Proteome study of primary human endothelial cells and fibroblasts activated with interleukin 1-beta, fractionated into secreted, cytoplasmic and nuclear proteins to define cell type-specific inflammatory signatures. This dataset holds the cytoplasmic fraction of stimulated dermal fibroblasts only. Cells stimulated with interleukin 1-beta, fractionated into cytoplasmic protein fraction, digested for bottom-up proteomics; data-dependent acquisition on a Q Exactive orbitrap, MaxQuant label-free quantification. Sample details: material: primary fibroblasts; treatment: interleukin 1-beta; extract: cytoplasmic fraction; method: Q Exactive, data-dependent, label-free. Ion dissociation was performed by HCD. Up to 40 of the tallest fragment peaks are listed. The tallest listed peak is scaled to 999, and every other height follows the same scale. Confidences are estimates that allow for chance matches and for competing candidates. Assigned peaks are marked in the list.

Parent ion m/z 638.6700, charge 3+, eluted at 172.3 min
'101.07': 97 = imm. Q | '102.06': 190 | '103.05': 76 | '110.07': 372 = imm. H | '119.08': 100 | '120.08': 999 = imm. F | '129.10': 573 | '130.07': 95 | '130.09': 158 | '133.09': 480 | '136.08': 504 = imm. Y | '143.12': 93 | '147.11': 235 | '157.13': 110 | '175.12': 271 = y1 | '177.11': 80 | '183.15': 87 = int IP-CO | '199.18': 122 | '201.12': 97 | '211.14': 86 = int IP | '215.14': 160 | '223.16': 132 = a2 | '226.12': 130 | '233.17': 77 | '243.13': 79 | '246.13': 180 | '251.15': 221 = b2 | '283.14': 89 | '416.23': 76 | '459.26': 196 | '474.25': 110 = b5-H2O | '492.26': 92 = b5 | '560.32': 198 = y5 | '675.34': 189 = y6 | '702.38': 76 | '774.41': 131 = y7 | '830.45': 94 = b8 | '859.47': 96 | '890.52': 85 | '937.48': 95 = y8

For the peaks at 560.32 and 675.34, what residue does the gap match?
The distance between the peaks is 115.02, which fits the residue mass of aspartate (D), 115.03.

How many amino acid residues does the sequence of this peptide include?
Residues: 17.

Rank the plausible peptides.
1. HIPGSPLQFYVDAINSR [high]

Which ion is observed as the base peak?
m/z 120.08: imm. F, the immonium ion of phenylalanine.